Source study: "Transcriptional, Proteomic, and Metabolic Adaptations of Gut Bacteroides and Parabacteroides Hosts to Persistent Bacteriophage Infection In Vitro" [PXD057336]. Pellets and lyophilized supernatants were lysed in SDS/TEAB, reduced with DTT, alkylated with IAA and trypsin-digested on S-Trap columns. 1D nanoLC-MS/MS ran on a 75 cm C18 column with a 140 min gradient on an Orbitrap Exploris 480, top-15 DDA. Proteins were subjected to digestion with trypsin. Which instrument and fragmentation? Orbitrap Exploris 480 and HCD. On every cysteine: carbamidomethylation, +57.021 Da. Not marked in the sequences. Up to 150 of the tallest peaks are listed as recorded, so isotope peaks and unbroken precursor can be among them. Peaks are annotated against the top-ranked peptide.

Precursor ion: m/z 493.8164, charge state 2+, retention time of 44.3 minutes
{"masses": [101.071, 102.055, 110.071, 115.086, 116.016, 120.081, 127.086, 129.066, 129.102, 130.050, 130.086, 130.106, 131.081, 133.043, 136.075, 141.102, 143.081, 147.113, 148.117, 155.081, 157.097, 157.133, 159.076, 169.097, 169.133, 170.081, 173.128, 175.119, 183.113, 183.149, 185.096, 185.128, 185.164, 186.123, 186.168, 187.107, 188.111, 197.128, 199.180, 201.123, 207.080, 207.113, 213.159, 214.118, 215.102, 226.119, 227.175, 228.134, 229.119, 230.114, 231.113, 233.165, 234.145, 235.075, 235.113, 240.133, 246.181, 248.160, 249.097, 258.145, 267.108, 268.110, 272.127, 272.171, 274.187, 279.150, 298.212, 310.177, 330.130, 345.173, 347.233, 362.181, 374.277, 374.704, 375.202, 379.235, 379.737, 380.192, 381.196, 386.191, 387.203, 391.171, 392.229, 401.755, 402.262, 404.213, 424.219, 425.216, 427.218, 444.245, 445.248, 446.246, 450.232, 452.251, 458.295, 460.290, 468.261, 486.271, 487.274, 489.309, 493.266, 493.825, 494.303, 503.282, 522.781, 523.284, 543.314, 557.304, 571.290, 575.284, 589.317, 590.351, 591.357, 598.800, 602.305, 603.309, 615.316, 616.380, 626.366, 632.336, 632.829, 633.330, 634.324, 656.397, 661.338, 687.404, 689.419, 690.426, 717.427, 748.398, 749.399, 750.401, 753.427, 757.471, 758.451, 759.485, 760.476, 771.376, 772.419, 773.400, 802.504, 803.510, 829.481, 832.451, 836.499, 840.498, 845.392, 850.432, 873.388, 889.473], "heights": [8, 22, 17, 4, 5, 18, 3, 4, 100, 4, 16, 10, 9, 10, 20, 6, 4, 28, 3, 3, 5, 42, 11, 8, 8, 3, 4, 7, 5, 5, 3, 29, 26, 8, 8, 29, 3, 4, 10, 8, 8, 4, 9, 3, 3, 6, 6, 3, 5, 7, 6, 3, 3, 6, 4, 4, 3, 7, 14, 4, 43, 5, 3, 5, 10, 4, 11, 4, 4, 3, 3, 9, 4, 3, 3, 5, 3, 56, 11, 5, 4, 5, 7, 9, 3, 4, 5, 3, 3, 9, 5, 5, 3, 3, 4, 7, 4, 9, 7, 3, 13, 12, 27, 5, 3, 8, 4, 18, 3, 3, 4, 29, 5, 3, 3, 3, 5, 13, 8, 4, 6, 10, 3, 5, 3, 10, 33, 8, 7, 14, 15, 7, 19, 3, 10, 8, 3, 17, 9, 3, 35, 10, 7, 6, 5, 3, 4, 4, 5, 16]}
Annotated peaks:
147.113,y(1)
246.181,y(2)
374.277,y(3)
590.351,y(5)
689.419,y(6)
802.504,y(7)
401.755,y(7)++
458.295,y(8)++
185.128,b(2)
298.212,b(3)
129.102,y(1)-H2O
130.086,y(1)-NH3
157.133,a(2)
444.245,int VTDK
130.106,y(1)-H2O 13C
148.117,y(1) 13C
445.248,int VTDK 13C
591.357,y(5) 13C
690.426,y(6) 13C
803.510,y(7) 13C
First choice: ALLVTDKVK 0.75; ALLKAELTK 0.25
More than one sequence is compatible with the scan.
Neutral mass: 985.618 Da
Further peaks fit a co-eluting peptide: VGDTGVAITR (2+, m/z 494.77): b(2) 157.097, y(1) 175.119, y(4) 460.290, y(6) 616.380, y(7) 717.427, y(8) 832.451, y(9) 889.473